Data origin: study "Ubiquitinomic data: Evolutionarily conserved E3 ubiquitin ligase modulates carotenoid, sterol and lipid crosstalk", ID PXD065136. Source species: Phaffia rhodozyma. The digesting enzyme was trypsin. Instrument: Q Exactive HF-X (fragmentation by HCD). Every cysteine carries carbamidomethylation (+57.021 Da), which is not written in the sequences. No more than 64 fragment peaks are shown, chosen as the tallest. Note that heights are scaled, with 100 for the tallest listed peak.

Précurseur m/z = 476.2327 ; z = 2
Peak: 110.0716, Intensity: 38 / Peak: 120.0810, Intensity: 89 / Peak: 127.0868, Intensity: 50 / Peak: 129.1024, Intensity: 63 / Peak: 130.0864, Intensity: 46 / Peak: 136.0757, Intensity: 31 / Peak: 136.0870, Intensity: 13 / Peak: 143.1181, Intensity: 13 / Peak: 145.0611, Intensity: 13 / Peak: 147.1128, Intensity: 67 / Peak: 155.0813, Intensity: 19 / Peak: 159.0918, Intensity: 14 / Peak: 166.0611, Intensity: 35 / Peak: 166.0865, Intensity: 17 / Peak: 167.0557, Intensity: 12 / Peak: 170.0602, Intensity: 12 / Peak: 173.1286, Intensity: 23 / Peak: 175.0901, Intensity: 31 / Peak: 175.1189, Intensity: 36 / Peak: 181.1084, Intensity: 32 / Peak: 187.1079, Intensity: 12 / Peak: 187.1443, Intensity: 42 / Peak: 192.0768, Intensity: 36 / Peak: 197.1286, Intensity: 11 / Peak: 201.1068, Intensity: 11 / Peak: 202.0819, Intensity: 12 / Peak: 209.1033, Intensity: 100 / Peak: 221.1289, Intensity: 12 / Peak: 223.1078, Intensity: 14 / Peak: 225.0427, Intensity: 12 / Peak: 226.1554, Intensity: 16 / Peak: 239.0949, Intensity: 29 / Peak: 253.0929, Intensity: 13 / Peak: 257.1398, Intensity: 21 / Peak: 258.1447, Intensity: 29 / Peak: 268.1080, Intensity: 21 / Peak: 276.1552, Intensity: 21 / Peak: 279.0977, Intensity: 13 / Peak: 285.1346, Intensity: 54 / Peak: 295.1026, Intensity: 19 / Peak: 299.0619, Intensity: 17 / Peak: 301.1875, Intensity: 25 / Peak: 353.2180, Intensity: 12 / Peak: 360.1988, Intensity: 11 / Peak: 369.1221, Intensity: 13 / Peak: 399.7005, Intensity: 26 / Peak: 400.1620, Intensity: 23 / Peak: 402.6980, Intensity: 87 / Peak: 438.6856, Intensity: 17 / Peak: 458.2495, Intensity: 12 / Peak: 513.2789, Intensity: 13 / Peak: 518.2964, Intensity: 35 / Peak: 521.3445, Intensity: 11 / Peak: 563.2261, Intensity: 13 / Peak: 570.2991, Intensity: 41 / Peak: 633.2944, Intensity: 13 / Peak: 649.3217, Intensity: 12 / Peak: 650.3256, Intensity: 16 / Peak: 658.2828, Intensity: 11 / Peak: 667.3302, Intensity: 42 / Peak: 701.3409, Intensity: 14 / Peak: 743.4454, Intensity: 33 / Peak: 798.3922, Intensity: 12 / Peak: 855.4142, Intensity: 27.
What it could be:
  FHDYLEK: 99%
Cleavages seen: 6 of 6; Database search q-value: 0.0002; Source protein: Carboxypeptidase s (A0A0F7SIS4); Residues: 142-148; Organism: Phaffia rhodozyma; Precursor neutral mass: 950.451 Da; Residues whose order the peaks leave open: none
Marked peaks:
Peak: 110.0716, Intensity: 38 immonium H / Peak: 120.0810, Intensity: 89 immonium F / Peak: 127.0868, Intensity: 50 none / Peak: 129.1024, Intensity: 63 y1-H2O / Peak: 130.0864, Intensity: 46 y1-NH3 / Peak: 136.0757, Intensity: 31 immonium Y / Peak: 136.0870, Intensity: 13 none / Peak: 143.1181, Intensity: 13 none / Peak: 145.0611, Intensity: 13 none / Peak: 147.1128, Intensity: 67 y1 / Peak: 155.0813, Intensity: 19 none / Peak: 159.0918, Intensity: 14 none / Peak: 166.0611, Intensity: 35 none / Peak: 166.0865, Intensity: 17 none / Peak: 167.0557, Intensity: 12 none / Peak: 170.0602, Intensity: 12 none / Peak: 173.1286, Intensity: 23 none / Peak: 175.0901, Intensity: 31 none / Peak: 175.1189, Intensity: 36 none / Peak: 181.1084, Intensity: 32 none / Peak: 187.1079, Intensity: 12 none / Peak: 187.1443, Intensity: 42 none / Peak: 192.0768, Intensity: 36 none / Peak: 197.1286, Intensity: 11 none / Peak: 201.1068, Intensity: 11 none / Peak: 202.0819, Intensity: 12 none / Peak: 209.1033, Intensity: 100 none / Peak: 221.1289, Intensity: 12 none / Peak: 223.1078, Intensity: 14 none / Peak: 225.0427, Intensity: 12 none / Peak: 226.1554, Intensity: 16 none / Peak: 239.0949, Intensity: 29 none / Peak: 253.0929, Intensity: 13 none / Peak: 257.1398, Intensity: 21 a2 / Peak: 258.1447, Intensity: 29 y2-H2O / Peak: 268.1080, Intensity: 21 none / Peak: 276.1552, Intensity: 21 y2 / Peak: 279.0977, Intensity: 13 none / Peak: 285.1346, Intensity: 54 b2 / Peak: 295.1026, Intensity: 19 none / Peak: 299.0619, Intensity: 17 none / Peak: 301.1875, Intensity: 25 none / Peak: 353.2180, Intensity: 12 none / Peak: 360.1988, Intensity: 11 none / Peak: 369.1221, Intensity: 13 none / Peak: 399.7005, Intensity: 26 none / Peak: 400.1620, Intensity: 23 b3 / Peak: 402.6980, Intensity: 87 y6 2+ / Peak: 438.6856, Intensity: 17 none / Peak: 458.2495, Intensity: 12 none / Peak: 513.2789, Intensity: 13 none / Peak: 518.2964, Intensity: 35 none / Peak: 521.3445, Intensity: 11 none / Peak: 563.2261, Intensity: 13 b4 / Peak: 570.2991, Intensity: 41 none / Peak: 633.2944, Intensity: 13 none / Peak: 649.3217, Intensity: 12 y5-H2O / Peak: 650.3256, Intensity: 16 none / Peak: 658.2828, Intensity: 11 none / Peak: 667.3302, Intensity: 42 y5 / Peak: 701.3409, Intensity: 14 none / Peak: 743.4454, Intensity: 33 none / Peak: 798.3922, Intensity: 12 none / Peak: 855.4142, Intensity: 27 none.